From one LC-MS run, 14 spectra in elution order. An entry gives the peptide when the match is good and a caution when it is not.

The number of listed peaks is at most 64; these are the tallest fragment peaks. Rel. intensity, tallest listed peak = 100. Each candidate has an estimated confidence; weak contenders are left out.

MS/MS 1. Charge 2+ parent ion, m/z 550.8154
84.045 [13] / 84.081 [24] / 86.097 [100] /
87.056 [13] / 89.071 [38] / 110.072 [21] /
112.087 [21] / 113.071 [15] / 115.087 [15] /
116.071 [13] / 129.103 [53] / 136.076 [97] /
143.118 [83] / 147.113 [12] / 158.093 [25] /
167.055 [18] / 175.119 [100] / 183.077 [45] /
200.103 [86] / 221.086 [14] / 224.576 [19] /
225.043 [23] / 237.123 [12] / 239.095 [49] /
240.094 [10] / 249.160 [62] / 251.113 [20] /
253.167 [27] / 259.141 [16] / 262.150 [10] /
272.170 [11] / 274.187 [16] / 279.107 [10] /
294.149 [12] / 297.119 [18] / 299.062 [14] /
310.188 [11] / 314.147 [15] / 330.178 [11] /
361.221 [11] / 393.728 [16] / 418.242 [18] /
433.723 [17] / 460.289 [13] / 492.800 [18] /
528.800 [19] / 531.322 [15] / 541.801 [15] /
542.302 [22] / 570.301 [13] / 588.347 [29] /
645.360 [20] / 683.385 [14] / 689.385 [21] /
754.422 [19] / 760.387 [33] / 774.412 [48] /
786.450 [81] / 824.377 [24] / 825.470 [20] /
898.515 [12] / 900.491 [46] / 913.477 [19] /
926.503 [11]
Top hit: [Carbamidomethyl]-LRENLAATR (confidence 65%)
Annotated peaks: y1 = 175.12, y4 = 418.24, y5 = 531.32, y7 = 774.41, b4 = 570.30, b5 = 683.39, b6 = 754.42, b8 = 926.50, y1-17 = 158.09, y2-17 = 259.14, y3-17 = 330.18, b2-17 = 310.19, a1 = 143.12, a8 = 898.52, parent-17^2+ = 542.30, imm. E-18 = 84.05, imm. L/I = 86.10, imm. N = 87.06, imm. R-17 = 112.09

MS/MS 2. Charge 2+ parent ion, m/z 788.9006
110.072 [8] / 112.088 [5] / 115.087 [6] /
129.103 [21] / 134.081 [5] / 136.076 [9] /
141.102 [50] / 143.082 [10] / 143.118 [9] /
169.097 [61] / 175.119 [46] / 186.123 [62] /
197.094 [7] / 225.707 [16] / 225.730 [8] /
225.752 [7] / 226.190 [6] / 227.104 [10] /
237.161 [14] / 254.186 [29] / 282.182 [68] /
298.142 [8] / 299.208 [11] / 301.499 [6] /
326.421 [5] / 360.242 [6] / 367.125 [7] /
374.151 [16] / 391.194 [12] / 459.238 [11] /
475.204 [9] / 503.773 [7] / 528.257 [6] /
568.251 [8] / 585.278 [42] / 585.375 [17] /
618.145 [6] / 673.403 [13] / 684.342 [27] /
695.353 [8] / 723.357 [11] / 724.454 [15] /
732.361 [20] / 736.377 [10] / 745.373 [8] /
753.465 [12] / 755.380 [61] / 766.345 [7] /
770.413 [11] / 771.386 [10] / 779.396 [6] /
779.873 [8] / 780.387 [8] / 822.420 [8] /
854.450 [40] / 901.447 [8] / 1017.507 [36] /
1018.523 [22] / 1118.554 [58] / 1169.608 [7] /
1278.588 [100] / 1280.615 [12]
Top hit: LK[Carbamidomethyl]C[Carbamidomethyl]TYVAVGHSER (confidence 65%); alternatively [Carbamidomethyl]-LKC[Carbamidomethyl]TYVAVGHSER (confidence 10%)
Localization is not certain.
Annotated peaks (top candidate): y1 = 175.12, y3 = 391.19, y4 = 528.26, y5 = 585.28, y6 = 684.34, y7 = 755.38, y8 = 854.45, y9 = 1017.51, y10 = 1118.55, y11 = 1278.59, y12^2+ = 732.36, b2 = 299.21, b3 = 459.24, b5 = 723.36, b6 = 822.42, y5-17 = 568.25, b2-17 = 282.18, a5 = 695.35, parent-17^2+ = 780.39, imm. H = 110.07, imm. R-17 = 112.09, imm. Y = 136.08

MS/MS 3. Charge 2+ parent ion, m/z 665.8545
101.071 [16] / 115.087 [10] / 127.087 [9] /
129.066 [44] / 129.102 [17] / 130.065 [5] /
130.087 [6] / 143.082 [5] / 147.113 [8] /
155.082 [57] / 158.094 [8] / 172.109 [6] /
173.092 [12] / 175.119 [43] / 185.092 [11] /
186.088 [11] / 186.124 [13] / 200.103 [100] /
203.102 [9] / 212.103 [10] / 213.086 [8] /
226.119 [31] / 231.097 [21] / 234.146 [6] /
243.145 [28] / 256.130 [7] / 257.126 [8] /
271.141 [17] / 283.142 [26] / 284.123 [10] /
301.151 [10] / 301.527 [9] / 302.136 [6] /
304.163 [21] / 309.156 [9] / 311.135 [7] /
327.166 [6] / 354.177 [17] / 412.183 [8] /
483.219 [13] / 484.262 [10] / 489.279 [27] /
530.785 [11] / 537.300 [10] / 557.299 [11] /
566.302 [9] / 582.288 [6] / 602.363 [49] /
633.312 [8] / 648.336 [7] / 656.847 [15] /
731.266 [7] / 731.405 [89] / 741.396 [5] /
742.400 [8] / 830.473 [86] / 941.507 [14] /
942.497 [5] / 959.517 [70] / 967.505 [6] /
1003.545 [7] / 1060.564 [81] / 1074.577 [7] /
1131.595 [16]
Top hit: AGAATEVELK[Carbamidomethyl]ER (confidence 75%)
Annotated peaks: y1 = 175.12, y2 = 304.16, y3 = 489.28, y4 = 602.36, y5 = 731.41, y6 = 830.47, y7 = 959.52, y8 = 1060.56, y8^2+ = 530.79, y9 = 1131.60, y9^2+ = 566.30, b2 = 129.07, b3 = 200.10, b4 = 271.14, y1-17 = 158.09, y7-18 = 941.51, y7-17 = 942.50, y9-18^2+ = 557.30, b5-18 = 354.18, b6-18 = 483.22, b7-18 = 582.29, a2 = 101.07, a3 = 172.11, a4 = 243.15, parent-18^2+ = 656.85, internal AA-28 = 115.09, internal AA = 143.08, internal AT-18 = 155.08, internal AT = 173.09, internal TE-28 = 203.10, internal TE-18 = 213.09, internal TE = 231.10, internal ATE-18 = 284.12, internal GAAT = 301.15, internal ATE = 302.14

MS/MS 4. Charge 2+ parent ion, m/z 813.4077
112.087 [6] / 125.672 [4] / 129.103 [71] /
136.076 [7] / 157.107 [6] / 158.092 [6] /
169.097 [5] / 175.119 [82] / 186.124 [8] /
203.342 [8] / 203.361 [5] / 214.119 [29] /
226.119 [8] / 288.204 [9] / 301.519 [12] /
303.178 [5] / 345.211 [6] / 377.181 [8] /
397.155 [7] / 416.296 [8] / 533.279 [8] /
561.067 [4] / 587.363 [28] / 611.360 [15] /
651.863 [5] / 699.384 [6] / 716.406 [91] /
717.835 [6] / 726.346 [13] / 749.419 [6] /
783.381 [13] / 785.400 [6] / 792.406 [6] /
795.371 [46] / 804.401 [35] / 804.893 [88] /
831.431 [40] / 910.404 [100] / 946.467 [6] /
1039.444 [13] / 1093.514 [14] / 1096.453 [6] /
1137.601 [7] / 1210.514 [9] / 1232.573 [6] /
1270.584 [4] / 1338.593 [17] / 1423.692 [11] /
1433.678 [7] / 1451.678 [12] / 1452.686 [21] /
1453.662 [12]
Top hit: [Carbamidomethyl]-VGYRFDDEGNKIR (confidence 70%)
Annotated peaks: y1 = 175.12, y2 = 288.20, y3 = 416.30, y5 = 587.36, y6 = 716.41, y7 = 831.43, y8 = 946.47, y9 = 1093.51, b2 = 214.12, b3 = 377.18, b4 = 533.28, b6 = 795.37, b7 = 910.40, b8 = 1039.44, b9 = 1096.45, b10 = 1210.51, b11 = 1338.59, b12 = 1451.68, b12^2+ = 726.35, y1-18 = 157.11, y1-17 = 158.09, y6-17 = 699.38, y12-17 = 1452.69, b12-18 = 1433.68, b12-17^2+ = 717.84, a1 = 129.10, a2 = 186.12, a12 = 1423.69, parent-18^2+ = 804.40, parent-17^2+ = 804.89, imm. R-17 = 112.09, imm. Y = 136.08

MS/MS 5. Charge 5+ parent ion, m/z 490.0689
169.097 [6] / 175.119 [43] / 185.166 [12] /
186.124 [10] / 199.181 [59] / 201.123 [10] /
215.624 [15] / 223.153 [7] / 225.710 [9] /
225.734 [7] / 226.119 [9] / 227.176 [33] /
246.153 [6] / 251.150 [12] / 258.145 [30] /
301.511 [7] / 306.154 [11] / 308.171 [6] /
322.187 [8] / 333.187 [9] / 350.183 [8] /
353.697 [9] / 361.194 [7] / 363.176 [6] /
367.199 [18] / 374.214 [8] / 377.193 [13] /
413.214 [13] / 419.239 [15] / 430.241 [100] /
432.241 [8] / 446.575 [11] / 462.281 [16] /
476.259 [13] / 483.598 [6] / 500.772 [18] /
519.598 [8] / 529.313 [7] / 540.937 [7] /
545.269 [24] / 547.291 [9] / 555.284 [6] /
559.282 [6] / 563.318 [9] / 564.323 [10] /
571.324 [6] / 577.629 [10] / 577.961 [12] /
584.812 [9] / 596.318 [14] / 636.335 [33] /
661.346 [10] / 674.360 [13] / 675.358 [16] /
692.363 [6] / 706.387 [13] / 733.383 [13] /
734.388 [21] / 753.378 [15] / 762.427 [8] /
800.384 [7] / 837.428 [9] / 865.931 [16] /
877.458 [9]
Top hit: LLAPAHLPQEQSQRPGH[Carbamidomethyl]VPSAR (confidence 45%); alternatively LLAPAHLPQE[Carbamidomethyl]QSQRPGHVPSAR (confidence 20%)
Localization is not certain.
Annotated peaks (top candidate): y1 = 175.12, y2 = 246.15, y3 = 333.19, y4 = 430.24, y4^2+ = 215.62, y5 = 529.31, y8 = 877.46, y13^2+ = 753.38, y14^3+ = 545.27, y15^2+ = 865.93, y15^3+ = 577.63, b2 = 227.18, b20^3+ = 734.39, y4-17 = 413.21, b9-18^2+ = 462.28, a2 = 199.18, internal AP = 169.10, internal HL-28 = 223.15, internal PQ = 226.12, internal HL = 251.15, internal PAH = 306.15, internal AHL = 322.19, internal APAH = 377.19, internal PAHL = 419.24, internal HLPQ = 476.26, y15^3+ 13C = 577.96

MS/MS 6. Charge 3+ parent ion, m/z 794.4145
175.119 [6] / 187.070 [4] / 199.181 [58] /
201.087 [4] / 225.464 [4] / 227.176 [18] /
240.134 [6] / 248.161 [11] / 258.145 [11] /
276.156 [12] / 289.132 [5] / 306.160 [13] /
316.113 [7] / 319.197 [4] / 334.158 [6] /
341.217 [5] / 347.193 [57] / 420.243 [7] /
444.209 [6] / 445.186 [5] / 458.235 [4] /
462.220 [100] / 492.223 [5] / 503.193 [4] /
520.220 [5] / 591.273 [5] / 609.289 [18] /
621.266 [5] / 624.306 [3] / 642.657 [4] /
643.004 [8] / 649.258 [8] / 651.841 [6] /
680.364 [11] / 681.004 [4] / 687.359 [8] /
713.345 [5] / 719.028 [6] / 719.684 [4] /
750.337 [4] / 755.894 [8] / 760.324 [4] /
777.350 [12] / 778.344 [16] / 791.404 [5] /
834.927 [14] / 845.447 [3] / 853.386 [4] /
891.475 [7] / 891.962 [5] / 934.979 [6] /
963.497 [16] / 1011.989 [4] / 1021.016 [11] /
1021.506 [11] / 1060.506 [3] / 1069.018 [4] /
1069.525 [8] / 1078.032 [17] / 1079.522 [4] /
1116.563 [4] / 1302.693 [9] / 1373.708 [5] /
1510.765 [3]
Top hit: IINN[Deamidated]GSISAHAPRPNSAPYTATK (confidence 90%)
Share of listed intensity explained: 41% | Backbone bonds with an ion: 14 of 22
Annotated peaks: y2 = 248.16, y3 = 319.20, y4 = 420.24, y6 = 680.36, y12 = 1302.69, y12^2+ = 651.84, y13 = 1373.71, y13^2+ = 687.36, y14 = 1510.77, y14^2+ = 755.89, y15^2+ = 791.40, y16^2+ = 834.93, y17^2+ = 891.48, y18^2+ = 934.98, y19^2+ = 963.50, y20^2+ = 1021.02, y21^2+ = 1078.03, y21^3+ = 719.03, b2 = 227.18, b3 = 341.22, y20-18^2+ = 1011.99, y21-18^2+ = 1069.02, y21-17^2+ = 1069.53, a2 = 199.18, internal GSI-18 = 240.13, internal GSI = 258.15

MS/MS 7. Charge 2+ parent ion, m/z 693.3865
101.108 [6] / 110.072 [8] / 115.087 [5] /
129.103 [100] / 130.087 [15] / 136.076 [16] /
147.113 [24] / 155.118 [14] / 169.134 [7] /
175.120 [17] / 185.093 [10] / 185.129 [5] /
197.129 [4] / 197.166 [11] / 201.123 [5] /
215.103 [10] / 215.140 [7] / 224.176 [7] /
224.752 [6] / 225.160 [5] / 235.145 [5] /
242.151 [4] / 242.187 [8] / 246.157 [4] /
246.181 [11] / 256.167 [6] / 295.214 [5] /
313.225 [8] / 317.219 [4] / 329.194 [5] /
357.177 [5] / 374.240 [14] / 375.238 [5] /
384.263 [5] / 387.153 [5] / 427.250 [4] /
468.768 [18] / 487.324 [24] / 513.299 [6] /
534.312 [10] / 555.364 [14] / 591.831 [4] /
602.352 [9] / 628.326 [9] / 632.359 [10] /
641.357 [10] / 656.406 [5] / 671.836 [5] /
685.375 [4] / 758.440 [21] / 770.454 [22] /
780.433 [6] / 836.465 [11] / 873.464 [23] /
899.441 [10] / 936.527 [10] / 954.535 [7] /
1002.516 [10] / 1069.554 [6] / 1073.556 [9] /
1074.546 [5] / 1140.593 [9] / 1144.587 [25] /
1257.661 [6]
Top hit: KLAAEN[Deamidated]GVDLGAVK (confidence 99%)
Share of listed intensity explained: 60% | Backbone bonds with an ion: 12 of 13
Annotated peaks: y1 = 147.11, y2 = 246.18, y3 = 317.22, y4 = 374.24, y5 = 487.32, y6 = 602.35, y8 = 758.44, y9 = 873.46, y10 = 1002.52, y11 = 1073.56, y12 = 1144.59, y13 = 1257.66, b2 = 242.19, b3 = 313.23, b4 = 384.26, b5 = 513.30, b6 = 628.33, b9 = 899.44, b11 = 1069.55, b12 = 1140.59, y1-18 = 129.10, y1-17 = 130.09, b2-18 = 224.18, b2-17 = 225.16, b3-18 = 295.21, a1 = 101.11, internal LA = 185.13, internal VD = 215.10, internal LGA = 242.15, internal LAA = 256.17, internal DLGA = 357.18, internal AAEN[Deamidated] = 387.15

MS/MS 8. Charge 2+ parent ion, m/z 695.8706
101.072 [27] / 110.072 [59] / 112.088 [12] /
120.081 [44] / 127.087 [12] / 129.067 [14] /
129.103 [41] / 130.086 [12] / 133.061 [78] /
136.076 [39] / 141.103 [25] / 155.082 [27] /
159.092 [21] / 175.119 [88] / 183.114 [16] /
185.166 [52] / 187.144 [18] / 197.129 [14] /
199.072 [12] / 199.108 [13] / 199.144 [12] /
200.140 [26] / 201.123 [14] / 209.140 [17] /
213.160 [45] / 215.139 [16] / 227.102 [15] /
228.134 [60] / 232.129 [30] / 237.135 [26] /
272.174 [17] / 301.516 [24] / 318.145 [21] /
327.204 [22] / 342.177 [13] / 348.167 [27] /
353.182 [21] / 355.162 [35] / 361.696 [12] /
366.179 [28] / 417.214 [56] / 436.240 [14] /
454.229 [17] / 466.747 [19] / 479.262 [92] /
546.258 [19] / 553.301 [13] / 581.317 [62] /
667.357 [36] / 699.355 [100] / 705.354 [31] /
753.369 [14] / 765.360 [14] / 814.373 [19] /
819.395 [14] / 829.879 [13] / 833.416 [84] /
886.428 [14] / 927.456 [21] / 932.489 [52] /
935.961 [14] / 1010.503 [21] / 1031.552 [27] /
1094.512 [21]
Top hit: HVEIPEQVVQVN (confidence 99%)
Share of listed intensity explained: 41% | Backbone bonds with an ion: 9 of 11 | From protein: 30S ribosomal protein S1 (rpsA, A0ABY6I3I2) | Residues: 333-344 | Species: Streptomyces peucetius
Annotated peaks: y1 = 133.06, y2 = 232.13, b2 = 237.14, b3 = 366.18, b4 = 479.26, b6 = 705.35, b6^2+ = 353.18, b7 = 833.42, b7^2+ = 417.21, b8 = 932.49, b8^2+ = 466.75, b9 = 1031.55, y3-18 = 342.18, b3-18 = 348.17, a2 = 209.14, internal QVV = 327.20, internal PEQ = 355.16, internal PEQV = 454.23, internal PEQVV = 553.30, imm. Q = 101.07, imm. H = 110.07

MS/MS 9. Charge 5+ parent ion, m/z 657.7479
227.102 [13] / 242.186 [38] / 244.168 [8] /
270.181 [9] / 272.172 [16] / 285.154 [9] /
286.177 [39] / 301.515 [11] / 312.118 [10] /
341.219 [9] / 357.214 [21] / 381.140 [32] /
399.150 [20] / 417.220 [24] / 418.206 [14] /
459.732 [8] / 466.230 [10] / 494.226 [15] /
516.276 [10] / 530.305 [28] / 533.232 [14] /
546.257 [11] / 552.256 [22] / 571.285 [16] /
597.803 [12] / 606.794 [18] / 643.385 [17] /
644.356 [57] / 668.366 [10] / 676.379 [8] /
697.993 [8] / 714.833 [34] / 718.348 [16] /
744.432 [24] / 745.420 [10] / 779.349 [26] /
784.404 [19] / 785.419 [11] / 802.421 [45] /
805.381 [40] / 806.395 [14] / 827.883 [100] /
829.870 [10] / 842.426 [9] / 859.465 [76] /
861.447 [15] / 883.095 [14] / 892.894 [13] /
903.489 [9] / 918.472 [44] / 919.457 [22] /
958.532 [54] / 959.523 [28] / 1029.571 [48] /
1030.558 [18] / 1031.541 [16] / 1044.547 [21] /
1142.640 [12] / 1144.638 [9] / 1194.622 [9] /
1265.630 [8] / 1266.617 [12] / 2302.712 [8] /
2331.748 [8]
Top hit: GQVIIKPGSVTPHTEFEAQAYILSK[Carbamidomethyl]DEGGR (confidence 40%)
Annotated peaks: y4 = 418.21, y5 = 533.23, y6 = 718.35, y7 = 805.38, y8 = 918.47, y8^2+ = 459.73, y9 = 1031.54, y9^2+ = 516.28, y10 = 1194.62, y10^2+ = 597.80, y11 = 1265.63, b3 = 285.15, y23-17^2+ = 1266.62

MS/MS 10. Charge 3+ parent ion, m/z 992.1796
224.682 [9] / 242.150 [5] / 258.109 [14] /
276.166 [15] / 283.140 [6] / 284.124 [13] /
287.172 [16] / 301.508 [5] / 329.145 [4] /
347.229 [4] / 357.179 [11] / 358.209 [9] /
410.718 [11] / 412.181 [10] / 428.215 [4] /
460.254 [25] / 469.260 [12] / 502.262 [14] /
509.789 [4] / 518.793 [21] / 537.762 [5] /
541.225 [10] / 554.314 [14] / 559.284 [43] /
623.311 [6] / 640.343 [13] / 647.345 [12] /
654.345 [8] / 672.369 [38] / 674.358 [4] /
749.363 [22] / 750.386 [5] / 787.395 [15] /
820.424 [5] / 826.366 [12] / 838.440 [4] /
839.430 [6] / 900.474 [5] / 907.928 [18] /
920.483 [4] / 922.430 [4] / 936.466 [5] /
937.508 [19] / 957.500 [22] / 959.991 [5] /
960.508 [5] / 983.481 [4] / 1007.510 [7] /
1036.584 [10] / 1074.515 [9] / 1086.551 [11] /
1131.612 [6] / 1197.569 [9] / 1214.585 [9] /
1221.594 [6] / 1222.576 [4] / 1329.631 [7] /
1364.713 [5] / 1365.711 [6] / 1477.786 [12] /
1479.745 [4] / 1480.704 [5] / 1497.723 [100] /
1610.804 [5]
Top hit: [Carbamidomethyl]-TKAPANPTVVAADAIPADQEGLDIGPETR (confidence 60%); alternatively TK[Carbamidomethyl]APANPTVVAADAIPADQEGLDIGPETR (confidence 15%)
Localization is not certain.
Annotated peaks (top candidate): y2 = 276.17, y4 = 502.26, y5 = 559.28, y6 = 672.37, y7 = 787.40, y8 = 900.47, y9 = 957.50, y10 = 1086.55, y12 = 1329.63, y14 = 1497.72, y14^2+ = 749.36, y15 = 1610.80, b2 = 287.17, b3 = 358.21, b6 = 640.34, b8 = 838.44, b9 = 937.51, b9^2+ = 469.26, b10 = 1036.58, b10^2+ = 518.79, b11^2+ = 554.31, b13^2+ = 647.35, b14 = 1364.71, y11-17 = 1197.57, y14-17 = 1480.70, b6-17 = 623.31, b8-18 = 820.42, b8-18^2+ = 410.72, b9-17 = 920.48, b9-18^2+ = 460.25, b10-18^2+ = 509.79, internal VAA = 242.15, internal QE = 258.11, internal PAN = 283.14, internal PAD = 284.12, internal AADA = 329.15, internal VAAD = 357.18, internal PADQ = 412.18, internal QEGL = 428.22, internal PADQE = 541.23, b14 13C = 1365.71

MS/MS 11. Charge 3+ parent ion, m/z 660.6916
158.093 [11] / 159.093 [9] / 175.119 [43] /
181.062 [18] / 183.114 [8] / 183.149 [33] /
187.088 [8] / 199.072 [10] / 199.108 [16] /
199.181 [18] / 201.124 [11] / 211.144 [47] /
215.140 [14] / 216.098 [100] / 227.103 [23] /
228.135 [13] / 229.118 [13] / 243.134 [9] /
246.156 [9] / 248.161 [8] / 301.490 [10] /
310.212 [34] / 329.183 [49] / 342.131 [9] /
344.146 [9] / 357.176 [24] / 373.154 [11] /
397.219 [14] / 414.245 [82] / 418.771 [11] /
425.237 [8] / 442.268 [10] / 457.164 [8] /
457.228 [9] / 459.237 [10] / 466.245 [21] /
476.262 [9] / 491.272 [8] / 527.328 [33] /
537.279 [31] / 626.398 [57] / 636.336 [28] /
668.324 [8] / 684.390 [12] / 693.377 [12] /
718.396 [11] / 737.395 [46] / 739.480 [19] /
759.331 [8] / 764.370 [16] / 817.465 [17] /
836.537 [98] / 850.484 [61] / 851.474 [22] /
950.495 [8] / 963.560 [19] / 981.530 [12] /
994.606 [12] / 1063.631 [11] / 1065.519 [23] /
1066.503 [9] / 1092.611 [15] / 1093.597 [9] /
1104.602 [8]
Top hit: SQIIDDPESGTPLVIPAAR as its M+1 isotope (confidence 99%)
Share of listed intensity explained: 57% | Backbone bonds with an ion: 11 of 18
Annotated peaks: y1 = 175.12, y2 = 246.16, y4 = 414.25, y5 = 527.33, y6 = 626.40, y7 = 739.48, y8 = 836.54, y8^2+ = 418.77, y10 = 994.61, b2 = 216.10, b3 = 329.18, b4 = 442.27, y1-17 = 158.09, y4-17 = 397.22, y11-18 = 1063.63, b2-17 = 199.07, b4-17 = 425.24, internal PL-28 = 183.15, internal TP = 199.11, internal ID-28 = 201.12, internal PL = 211.14, internal PE = 227.10, internal ID = 229.12, internal PLV = 310.21, internal DPE = 342.13, internal IDD = 344.15, internal IIDD = 457.23

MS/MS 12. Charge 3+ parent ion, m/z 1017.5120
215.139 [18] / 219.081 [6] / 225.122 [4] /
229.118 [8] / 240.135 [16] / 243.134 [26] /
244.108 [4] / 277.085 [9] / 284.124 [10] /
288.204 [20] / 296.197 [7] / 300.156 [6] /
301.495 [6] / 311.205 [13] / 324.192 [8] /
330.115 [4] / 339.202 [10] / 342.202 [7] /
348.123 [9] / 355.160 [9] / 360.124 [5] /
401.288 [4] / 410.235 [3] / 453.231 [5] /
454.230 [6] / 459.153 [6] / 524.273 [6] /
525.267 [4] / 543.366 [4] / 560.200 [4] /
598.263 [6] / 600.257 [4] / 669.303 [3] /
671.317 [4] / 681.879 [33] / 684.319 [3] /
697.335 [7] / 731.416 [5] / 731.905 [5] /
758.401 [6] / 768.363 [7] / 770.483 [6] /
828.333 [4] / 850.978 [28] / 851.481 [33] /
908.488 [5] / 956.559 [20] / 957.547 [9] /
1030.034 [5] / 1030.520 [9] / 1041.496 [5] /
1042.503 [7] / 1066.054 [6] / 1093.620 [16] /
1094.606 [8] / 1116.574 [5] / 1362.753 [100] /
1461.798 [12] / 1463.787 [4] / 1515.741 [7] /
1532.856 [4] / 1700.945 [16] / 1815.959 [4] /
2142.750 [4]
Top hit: ELVEAM[Oxidation]ETAGWDPAAVPTAHGEQVAAILR as its M+2 isotope (confidence 99%)
Share of listed intensity explained: 73% | Backbone bonds with an ion: 14 of 28
Annotated peaks: y2 = 288.20, y3 = 401.29, y5 = 543.37, y7 = 770.48, y9 = 956.56, y10 = 1093.62, y13 = 1362.75, y13^2+ = 681.88, y14^2+ = 731.42, y15 = 1532.86, y17 = 1700.95, y17^2+ = 850.98, y18 = 1815.96, y18^2+ = 908.49, y20^2+ = 1030.03, b2 = 243.13, b3 = 342.20, b2-18 = 225.12, b3-18 = 324.19, b4-18 = 453.23, b5-18 = 524.27, b6-18 = 671.32, a2 = 215.14, internal AM[Oxidation] = 219.08, internal VE = 229.12, internal PAA = 240.14, internal GW = 244.11, internal M[Oxidation]E = 277.09, internal DPA = 284.12, internal VEA = 300.16, internal EAM[Oxidation]-18 = 330.12, internal PAAV = 339.20, internal EAM[Oxidation] = 348.12, internal DPAA = 355.16, y17^2+ 13C = 851.48

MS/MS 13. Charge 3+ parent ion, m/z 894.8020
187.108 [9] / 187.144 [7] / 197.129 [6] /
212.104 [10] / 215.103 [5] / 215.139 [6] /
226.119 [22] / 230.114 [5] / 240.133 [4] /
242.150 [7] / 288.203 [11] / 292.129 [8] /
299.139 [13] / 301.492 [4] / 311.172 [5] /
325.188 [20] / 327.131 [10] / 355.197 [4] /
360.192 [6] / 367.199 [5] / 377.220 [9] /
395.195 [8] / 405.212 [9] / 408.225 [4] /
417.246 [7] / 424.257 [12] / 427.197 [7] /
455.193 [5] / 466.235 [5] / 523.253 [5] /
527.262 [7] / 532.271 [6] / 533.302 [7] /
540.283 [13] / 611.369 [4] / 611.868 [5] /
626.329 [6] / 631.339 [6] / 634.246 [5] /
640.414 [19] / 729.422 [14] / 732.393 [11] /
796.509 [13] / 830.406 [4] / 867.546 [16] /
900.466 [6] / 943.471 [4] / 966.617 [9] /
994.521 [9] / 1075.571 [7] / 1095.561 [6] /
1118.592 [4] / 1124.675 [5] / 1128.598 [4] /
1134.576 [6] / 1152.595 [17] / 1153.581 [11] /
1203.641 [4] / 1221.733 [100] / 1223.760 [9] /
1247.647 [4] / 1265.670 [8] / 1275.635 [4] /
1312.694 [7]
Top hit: AM[Oxidation]PQVVSITQNTELGTVYTVDEIR as its M+2 isotope (confidence 80%); alternatively AM[Oxidation]PQVVSITQN[Deamidated]TELGTVYTVDEIR as its M+1 isotope (confidence 5%)
The 1 Da shift has two readings: isotope or deamidation.
Annotated peaks (top candidate): y2 = 288.20, y3 = 417.25, y4 = 532.27, y5 = 631.34, y6 = 732.39, y8 = 994.52, y9 = 1095.56, y10 = 1152.60, y11 = 1265.67, y10-18 = 1134.58, y11-18 = 1247.65

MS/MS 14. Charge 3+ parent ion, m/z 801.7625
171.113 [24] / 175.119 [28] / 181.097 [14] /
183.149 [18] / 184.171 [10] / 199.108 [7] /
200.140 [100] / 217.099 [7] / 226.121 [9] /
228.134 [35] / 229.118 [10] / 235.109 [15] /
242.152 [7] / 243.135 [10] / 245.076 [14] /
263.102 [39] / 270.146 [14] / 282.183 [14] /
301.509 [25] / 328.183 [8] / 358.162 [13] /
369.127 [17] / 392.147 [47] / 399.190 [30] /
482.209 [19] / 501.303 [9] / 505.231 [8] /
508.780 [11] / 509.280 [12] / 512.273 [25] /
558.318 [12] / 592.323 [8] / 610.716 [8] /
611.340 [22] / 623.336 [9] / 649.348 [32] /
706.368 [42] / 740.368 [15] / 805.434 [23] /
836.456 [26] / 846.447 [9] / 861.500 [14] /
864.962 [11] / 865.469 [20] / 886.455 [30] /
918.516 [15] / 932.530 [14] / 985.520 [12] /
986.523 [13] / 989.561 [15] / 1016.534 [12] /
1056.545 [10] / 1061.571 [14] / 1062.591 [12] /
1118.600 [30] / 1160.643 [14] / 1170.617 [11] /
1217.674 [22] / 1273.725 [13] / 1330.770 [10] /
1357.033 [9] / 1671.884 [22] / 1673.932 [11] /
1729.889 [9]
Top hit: AVFDELPTAELVEALVGGMTK[Carbamidomethyl]R (confidence 65%); alternatively AVFDELPTAELVEALVGGM[Carbamidomethyl]TKR (confidence 10%)
Localization is not certain.
Annotated peaks (top candidate): y1 = 175.12, y4 = 592.32, y5 = 649.35, y6 = 706.37, y7 = 805.43, y8 = 918.52, y9 = 989.56, y10 = 1118.60, y11 = 1217.67, y12 = 1330.77, y16^2+ = 864.96, b2 = 171.11, internal PTA = 270.15, internal DEL = 358.16, internal FDE = 392.15, internal PTAE = 399.19, internal FDEL = 505.23, internal PTAEL = 512.27, internal PTAELV = 611.34, y16^2+ 13C = 865.47

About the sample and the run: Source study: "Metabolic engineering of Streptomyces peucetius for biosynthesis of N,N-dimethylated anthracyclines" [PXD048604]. The sample was prepared from Streptomyces peucetius subsp. caesius. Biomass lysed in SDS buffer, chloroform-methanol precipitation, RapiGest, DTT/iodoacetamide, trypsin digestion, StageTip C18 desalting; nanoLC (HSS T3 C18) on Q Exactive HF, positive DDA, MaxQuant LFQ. enzyme=trypsin. MS instrument: Q Exactive HF | fragmentation: HCD.